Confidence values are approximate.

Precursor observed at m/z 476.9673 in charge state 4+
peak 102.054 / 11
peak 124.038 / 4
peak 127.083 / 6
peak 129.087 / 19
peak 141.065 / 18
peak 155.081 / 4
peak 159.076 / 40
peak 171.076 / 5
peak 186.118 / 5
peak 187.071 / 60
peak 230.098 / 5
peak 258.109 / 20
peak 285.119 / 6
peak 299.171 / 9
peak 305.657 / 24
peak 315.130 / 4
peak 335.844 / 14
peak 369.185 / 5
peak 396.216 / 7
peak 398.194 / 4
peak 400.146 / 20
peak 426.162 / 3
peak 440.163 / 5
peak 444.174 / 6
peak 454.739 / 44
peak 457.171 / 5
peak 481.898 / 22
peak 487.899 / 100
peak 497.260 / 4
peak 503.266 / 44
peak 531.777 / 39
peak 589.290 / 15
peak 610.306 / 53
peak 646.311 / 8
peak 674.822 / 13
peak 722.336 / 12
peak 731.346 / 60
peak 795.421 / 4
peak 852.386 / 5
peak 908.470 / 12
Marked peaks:
* 102.054 = imm. E
* 155.081 = GP internal
* 159.076 = a2
* 171.076 = P[Oxidation]G internal
* 187.071 = b2
* 258.109 = b3
* 285.119 = P[Oxidation]GN internal
* 299.171 = P[Oxidation]GK internal
* 305.657 = y6^2
* 315.130 = b4
* 335.844 = y10^3
* 400.146 = P[Oxidation]GND internal
* 426.162 = b5-18
* 444.174 = b5
* 454.739 = y9^2
* 457.171 = P[Oxidation]GNDG internal
* 487.899 = y15^3
* 497.260 = y5
* 503.266 = y10^2
* 531.777 = y11^2
* 589.290 = y12^2
* 610.306 = y6
* 646.311 = y13^2
* 674.822 = y14^2
* 722.336 = y15-18^2
* 731.346 = y15^2
* 795.421 = y8
* 908.470 = y9
Peptide matches:
* GEAGEP[Oxidation]GNDGPP[Oxidation]GKP[Oxidation]GAHGR, 90%
Mods: oxidation on P6, oxidation on P12 and oxidation on P15
Formula: C76H117N27O31
Calculated monoisotopic mass: 1903.8409 Da
Cleavages seen: 13 of 19
Neutral mass: 1903.840 Da
Order not fixed by the main ion series: G1-E2, G13-K14, G16-R20

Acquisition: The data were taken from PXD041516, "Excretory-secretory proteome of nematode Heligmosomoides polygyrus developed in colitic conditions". Origin (species): Heligmosomoides polygyrus bakeri. The sample: material: excretory-secretory products; time: L4 stage (6 days post infection). Proteolytic enzyme: trypsin. Spectra were acquired on LTQ Orbitrap Elite.